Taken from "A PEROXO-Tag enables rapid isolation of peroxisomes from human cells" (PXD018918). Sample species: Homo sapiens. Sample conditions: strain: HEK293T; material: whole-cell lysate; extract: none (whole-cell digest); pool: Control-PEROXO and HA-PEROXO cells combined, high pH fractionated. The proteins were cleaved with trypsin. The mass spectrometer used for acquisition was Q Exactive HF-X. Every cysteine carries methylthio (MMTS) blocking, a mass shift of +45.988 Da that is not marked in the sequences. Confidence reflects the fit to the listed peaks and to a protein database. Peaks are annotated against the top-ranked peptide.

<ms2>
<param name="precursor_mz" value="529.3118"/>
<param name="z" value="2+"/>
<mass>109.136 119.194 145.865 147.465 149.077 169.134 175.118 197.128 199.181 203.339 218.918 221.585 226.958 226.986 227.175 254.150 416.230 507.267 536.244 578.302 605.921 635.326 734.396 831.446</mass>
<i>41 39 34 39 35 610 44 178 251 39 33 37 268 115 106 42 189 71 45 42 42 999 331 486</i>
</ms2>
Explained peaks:
internal PV-CO 169.134
y1 175.118
internal PV 197.128
a2 199.181
b2 227.175
internal PVG 254.150
y8²⁺ 416.230
y4 507.267
y5 578.302
y6 635.326
y7 734.396
y8 831.446
Leading candidate: ILPVGAANFR, 0.99
Modified residues: none; Protein's organism: Homo sapiens; Specificity: one end was not made by the enzyme; Order not shown by the fragments: A7-F9